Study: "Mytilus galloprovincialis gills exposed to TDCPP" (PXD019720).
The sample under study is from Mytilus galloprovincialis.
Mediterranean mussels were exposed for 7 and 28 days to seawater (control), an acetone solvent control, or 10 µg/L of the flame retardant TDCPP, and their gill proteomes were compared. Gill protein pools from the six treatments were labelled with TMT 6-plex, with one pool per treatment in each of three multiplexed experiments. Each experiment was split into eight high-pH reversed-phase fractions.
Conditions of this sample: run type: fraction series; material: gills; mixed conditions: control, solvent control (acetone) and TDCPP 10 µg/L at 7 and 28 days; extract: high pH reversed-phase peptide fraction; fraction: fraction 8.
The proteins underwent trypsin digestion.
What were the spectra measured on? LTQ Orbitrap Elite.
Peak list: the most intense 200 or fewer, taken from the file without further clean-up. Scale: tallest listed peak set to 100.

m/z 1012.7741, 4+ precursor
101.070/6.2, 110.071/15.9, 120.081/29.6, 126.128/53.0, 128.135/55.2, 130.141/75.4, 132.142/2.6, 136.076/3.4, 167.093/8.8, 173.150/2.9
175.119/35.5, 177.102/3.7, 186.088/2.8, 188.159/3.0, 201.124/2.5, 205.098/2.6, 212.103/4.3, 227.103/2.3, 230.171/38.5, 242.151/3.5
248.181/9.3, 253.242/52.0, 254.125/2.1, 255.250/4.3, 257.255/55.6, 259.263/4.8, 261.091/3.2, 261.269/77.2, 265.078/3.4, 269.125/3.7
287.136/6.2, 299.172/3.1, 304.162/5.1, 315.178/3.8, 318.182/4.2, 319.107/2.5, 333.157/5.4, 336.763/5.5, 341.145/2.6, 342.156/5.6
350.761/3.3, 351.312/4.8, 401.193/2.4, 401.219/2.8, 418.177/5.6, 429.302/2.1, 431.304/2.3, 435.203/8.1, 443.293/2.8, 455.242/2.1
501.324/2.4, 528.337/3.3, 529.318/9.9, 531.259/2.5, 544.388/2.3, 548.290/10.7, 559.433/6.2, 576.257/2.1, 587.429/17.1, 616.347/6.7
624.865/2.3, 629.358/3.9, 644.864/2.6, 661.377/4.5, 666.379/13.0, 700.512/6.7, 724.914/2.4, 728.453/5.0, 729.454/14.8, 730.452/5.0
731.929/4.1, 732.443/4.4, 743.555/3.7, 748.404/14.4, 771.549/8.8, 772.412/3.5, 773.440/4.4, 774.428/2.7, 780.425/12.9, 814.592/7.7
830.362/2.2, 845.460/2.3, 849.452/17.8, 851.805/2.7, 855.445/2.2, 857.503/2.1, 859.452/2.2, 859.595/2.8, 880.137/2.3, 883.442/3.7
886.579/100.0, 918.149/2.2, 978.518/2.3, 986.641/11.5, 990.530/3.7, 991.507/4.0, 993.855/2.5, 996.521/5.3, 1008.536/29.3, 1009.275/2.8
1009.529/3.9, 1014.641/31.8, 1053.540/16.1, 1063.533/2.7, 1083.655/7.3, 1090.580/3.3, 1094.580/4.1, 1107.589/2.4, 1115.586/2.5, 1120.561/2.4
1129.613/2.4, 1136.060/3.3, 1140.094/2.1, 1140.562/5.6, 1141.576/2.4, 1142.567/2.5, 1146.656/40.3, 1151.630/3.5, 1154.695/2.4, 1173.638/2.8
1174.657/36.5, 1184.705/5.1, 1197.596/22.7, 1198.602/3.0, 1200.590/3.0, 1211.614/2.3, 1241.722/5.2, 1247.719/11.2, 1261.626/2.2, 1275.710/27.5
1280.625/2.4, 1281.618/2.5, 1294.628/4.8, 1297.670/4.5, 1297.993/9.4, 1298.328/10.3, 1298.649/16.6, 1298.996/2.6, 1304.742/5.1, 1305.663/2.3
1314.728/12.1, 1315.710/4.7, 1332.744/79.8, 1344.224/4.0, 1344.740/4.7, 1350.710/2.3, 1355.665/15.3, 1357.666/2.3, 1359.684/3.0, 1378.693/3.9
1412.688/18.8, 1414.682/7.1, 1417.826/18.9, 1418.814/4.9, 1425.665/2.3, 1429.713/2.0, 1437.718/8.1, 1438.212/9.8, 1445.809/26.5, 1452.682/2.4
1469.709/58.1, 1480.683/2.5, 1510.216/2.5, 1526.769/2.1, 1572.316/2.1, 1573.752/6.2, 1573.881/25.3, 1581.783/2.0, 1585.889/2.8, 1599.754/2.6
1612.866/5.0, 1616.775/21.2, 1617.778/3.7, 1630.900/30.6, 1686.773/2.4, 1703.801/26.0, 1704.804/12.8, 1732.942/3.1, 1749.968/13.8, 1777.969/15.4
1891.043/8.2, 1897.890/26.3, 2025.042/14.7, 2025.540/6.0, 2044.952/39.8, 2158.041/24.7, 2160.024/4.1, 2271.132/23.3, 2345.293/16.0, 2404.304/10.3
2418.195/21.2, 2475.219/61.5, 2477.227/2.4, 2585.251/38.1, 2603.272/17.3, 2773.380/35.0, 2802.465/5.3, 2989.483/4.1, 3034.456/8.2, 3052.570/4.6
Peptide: [TMT6plex]-K[TMT6plex]LADQC[Carbamidomethyl]TGLQGFLIFH[Carbamidomethyl]SFGGGTGSGFTSLLMER
Est. probability: 0.90
Mods: a TMT 6/10/11-plex tag on the N-terminus, a TMT 6/10/11-plex tag on K1, carbamidomethylation on C6 and carbamidomethylation on H16
Chemical formula: C175[13C]8H285N45[15N]2O52S2
Theoretical neutral mass: 4047.0752 Da
Bonds covered: 30 of 32
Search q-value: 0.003
Neutral mass: 4047.067 Da
Residues the ladder does not order: G21-T22, G23-S24
Peak annotations:
* 101.070 = imm Q
* 110.071 = imm H
* 120.081 = imm F
* 126.128 = reporter ion
* 128.135 = reporter ion
* 130.141 = reporter ion
* 175.119 = y1
* 177.102 = int. GF-28
* 186.088 = int. QG
* 201.124 = int. SL
* 205.098 = int. GF
* 230.171 = tag ion
* 242.151 = int. LQ
* 261.091 = int. ME
* 287.136 = y2-17
* 299.172 = int. GLQ
* 304.162 = y2
* 318.182 = int. GFL
* 319.107 = int. C[Carbamidomethyl]TG
* 333.157 = int. QGF
* 342.156 = int. FH[Carbamidomethyl]
* 350.761 = b2(2+)
* 418.177 = y3-17
* 435.203 = y3
* 455.242 = int. IFH[Carbamidomethyl]
* 531.259 = y4-17
* 548.290 = y4
* 559.433 = a1
* 576.257 = int. FH[Carbamidomethyl]SF
* 587.429 = b1
* 629.358 = b7-18(2+)
* 661.377 = y5
* 700.512 = b2
* 743.555 = a3
* 748.404 = y6
* 771.549 = b3
* 849.452 = y7
* 886.579 = b4
* 978.518 = y8-18
* 986.641 = a5
* 996.521 = y8
* 1014.641 = b5
* 1053.540 = y9
* 1136.060 = y21(2+)
* 1174.657 = b6
* 1197.596 = y11
* 1198.602 = y11 isotope
* 1200.590 = y22-18(2+)
* 1247.719 = a7
* 1275.710 = b7
* 1280.625 = y12-18
* 1281.618 = y12-17
* 1304.742 = a8
* 1314.728 = b8-18
* 1315.710 = b8-17
* 1332.744 = b8
* 1355.665 = y13
* 1378.693 = y26-17(2+)
* 1412.688 = y14
* 1417.826 = a9
* 1437.718 = y27(2+)
* 1438.212 = y27(2+) isotope
* 1445.809 = b9
* 1452.682 = y15-17
* 1469.709 = y15
* 1573.881 = b10
* 1599.754 = y16-17
* 1616.775 = y16
* 1617.778 = y16 isotope
* 1630.900 = b11
* 1686.773 = y17-17
* 1703.801 = y17
* 1704.804 = y17 isotope
* 1749.968 = a12
* 1777.969 = b12
* 1891.043 = b13
* 1897.890 = y18
* 2044.952 = y19
* 2158.041 = y20
* 2271.132 = y21
* 2345.293 = b16
* 2418.195 = y22
* 2475.219 = y23
* 2585.251 = y24-18
* 2603.272 = y24
* 2773.380 = y26
* 3034.456 = y28
* 3052.570 = b25